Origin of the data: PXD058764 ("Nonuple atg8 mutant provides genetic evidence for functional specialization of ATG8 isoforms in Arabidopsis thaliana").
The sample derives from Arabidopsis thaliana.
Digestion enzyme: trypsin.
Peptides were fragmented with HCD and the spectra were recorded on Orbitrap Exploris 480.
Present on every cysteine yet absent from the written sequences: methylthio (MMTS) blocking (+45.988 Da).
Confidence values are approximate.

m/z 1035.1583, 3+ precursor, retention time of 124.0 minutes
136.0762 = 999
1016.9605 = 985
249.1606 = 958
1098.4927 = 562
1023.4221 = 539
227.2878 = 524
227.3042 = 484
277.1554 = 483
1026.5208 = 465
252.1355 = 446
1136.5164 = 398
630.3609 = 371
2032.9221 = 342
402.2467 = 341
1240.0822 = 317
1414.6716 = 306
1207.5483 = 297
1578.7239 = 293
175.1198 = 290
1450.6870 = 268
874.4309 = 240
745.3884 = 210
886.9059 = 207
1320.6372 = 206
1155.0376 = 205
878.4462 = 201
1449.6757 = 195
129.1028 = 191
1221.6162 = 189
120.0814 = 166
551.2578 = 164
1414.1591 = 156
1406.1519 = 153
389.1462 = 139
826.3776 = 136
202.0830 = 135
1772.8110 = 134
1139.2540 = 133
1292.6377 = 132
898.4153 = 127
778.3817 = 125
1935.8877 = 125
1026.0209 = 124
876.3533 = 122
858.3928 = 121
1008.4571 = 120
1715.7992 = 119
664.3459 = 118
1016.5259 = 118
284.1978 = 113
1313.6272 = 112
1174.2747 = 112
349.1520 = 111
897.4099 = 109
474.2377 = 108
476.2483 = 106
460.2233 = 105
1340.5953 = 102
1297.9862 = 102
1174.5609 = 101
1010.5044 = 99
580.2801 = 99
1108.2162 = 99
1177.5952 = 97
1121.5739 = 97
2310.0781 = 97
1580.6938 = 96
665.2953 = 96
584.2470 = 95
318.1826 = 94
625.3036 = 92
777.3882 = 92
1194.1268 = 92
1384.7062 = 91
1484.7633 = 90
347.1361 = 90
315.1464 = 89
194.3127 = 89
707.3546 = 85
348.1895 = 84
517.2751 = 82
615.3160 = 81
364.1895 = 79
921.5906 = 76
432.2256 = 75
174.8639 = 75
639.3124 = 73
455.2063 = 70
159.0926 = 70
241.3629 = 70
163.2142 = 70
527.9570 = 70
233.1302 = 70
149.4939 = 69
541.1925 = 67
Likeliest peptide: LYSNFGLLYPYGHEELAICEDIDQVR [high]
Formula: C140H207N33O43S2; Theoretical neutral mass: 3102.4467 Da; Precursor mass error: +2.1 ppm; Explained intensity: 62%; Backbone bonds with an ion: 22 of 25; Neutral mass: 3102.453 Da
Fragment annotation: 120.0814 immonium F, 136.0762 immonium Y, 175.1198 y1, 202.0830 internal-SN, 249.1606 a2, 277.1554 b2, 284.1978 internal-GLL, 318.1826 internal-FGL, 349.1520 internal-SNF, 364.1895 b3, 402.2467 y3, 432.2256 internal-NFGL, 455.2063 internal-PYGH, 460.2233 b4-H2O, 517.2751 y4, 584.2470 internal-PYGHE, 625.3036 b5, 630.3609 y5, 665.2953 b6-NH3, 745.3884 y6, 777.3882 b7-H2O, 778.3817 b7-NH3, 858.3928 y14(2+), 874.4309 y7, 886.9059 y15(2+), 1008.4571 y17-NH3(2+), 1016.9605 y17(2+), 1023.4221 y8, 1098.4927 y18(2+), 1136.5164 y9, 1155.0376 y19(2+), 1207.5483 y10, 1240.0822 y21(2+), 1313.6272 y22(2+), 1320.6372 y11, 1414.1591 y24(2+), 1414.6716 y24(2+) isotope, 1449.6757 y12, 1450.6870 y12 isotope, 1578.7239 y13, 1715.7992 y14, 1772.8110 y15, 1935.8877 y16, 2032.9221 y17